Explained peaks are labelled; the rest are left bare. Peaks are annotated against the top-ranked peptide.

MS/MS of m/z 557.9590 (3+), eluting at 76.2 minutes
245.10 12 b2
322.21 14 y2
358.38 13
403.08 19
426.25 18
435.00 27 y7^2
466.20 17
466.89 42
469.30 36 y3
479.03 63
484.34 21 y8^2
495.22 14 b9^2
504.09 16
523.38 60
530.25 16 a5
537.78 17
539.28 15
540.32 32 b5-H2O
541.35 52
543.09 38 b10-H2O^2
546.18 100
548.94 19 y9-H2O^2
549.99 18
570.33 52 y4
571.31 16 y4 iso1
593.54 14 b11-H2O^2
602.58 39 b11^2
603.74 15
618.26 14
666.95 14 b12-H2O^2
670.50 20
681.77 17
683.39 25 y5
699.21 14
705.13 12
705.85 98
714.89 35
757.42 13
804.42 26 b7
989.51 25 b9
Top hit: IMTDPFVGQLTFFR
Confidence: 99%
Mods: none | Formula: C79H118N18O20S | Error: +3.7 ppm | Share of listed intensity explained: 39% | Bond coverage: 7 of 13 | Protein: Elongation factor G (fusA, A0A1E7YXP9)

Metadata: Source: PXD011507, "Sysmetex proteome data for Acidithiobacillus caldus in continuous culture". Taxonomy: Acidithiobacillus caldus. Recorded for this sample: strain: DSM 8584; genome: GCF_000175575.2; setting: axenic continuous culture, 38 °C; medium: Mackintosh basal salt medium with 5 mM potassium tetrathionate, pH 2.0. Enzymatic digestion was performed using trypsin. The measurements used LTQ Orbitrap Elite as the mass spectrometer and CID for fragmentation. Fragment tolerance: 0.5 m/z.